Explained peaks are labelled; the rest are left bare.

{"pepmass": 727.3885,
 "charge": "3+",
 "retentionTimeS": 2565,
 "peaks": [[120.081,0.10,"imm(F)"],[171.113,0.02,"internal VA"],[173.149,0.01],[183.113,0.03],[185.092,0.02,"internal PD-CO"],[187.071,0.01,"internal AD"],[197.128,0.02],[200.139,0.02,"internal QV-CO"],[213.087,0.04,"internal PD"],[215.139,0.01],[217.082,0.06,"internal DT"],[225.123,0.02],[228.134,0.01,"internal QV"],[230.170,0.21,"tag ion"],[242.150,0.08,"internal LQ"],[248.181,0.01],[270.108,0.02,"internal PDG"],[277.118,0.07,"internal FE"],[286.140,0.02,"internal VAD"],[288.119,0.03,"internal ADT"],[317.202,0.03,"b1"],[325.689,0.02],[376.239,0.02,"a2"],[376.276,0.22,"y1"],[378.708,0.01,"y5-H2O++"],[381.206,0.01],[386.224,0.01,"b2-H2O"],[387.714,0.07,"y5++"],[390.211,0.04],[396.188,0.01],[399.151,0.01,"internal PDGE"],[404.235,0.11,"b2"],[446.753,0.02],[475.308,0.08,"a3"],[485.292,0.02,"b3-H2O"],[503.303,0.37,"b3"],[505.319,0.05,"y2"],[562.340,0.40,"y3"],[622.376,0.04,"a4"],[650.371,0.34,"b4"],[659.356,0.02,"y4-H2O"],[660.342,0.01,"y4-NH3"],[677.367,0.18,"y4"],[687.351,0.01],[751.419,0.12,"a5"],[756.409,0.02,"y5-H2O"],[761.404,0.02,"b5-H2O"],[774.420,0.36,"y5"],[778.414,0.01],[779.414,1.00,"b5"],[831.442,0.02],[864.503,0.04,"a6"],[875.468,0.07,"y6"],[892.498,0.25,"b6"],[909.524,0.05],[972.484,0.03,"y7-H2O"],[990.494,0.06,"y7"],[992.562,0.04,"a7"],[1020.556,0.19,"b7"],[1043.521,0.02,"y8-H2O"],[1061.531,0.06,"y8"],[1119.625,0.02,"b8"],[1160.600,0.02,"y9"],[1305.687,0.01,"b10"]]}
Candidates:
1. (tmt)-SSVFELQVADTPDGEK(tmt) (0.99)
Molecular formula: C90[13C]8H156N20[15N]2O33
Bonds covered: 15 of 15
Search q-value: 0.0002
Measured neutral mass: 2179.144 Da
Order not shown by the fragments: none

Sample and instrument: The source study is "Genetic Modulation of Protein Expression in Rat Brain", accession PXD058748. Origin (species): Rattus norvegicus. The digestion used trypsin. Peptides were fragmented with HCD and the spectra were recorded on Orbitrap Fusion.